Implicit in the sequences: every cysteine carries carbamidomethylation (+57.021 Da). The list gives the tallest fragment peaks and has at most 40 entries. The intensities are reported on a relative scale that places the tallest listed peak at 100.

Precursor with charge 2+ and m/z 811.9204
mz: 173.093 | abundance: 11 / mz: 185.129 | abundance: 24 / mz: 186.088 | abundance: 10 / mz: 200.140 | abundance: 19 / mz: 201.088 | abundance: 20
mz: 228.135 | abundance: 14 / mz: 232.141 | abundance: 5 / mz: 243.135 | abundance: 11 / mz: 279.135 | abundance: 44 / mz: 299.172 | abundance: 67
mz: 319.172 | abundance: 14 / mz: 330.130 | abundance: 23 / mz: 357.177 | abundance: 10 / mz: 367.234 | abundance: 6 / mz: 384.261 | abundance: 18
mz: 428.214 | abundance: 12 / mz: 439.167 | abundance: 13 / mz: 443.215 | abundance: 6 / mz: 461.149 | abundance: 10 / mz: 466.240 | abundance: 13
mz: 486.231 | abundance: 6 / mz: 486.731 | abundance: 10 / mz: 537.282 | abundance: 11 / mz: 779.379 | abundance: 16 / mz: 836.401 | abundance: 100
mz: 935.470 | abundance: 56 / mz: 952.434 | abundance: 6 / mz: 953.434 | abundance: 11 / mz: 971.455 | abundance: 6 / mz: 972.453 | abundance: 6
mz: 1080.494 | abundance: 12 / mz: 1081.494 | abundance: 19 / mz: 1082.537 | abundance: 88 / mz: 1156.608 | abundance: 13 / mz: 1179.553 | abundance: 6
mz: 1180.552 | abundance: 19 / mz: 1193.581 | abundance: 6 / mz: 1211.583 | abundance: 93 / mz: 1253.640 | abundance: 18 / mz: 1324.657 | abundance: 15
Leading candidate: IANIEFVGNQAFSGR (prob. 0.99)
PTMs: none
Formula: C72H111N21O22
Error: +3.1 ppm
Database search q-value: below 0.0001
Source protein: Outer membrane protein assembly factor BamA (bamA, Q57CY5)
Position in protein: 189-203
Taxon: Brucella abortus
Neutral mass: 1621.826 Da
Residues whose order the peaks leave open: I1-A2, N9-Q10, G14-R15
Ion assignments: 185.129 (b2); 186.088 (internal AN); 200.140 (internal NI-CO); 228.135 (internal NI); 232.141 (y2); 243.135 (internal IE); 299.172 (b3); 319.172 (y3); 357.177 (internal NIE); 428.214 (internal ANIE); 466.240 (y4); 537.282 (y5); 779.379 (y7); 836.401 (y8); 935.470 (y9); 1082.537 (y10); 1193.581 (y11-H2O); 1211.583 (y11); 1324.657 (y12)

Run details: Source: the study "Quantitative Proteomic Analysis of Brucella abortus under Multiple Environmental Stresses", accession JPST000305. Derived from Brucella abortus. Sample details: strain: 104-M; material: cells. The sample was digested using trypsin. Analysis was carried out on Q Exactive.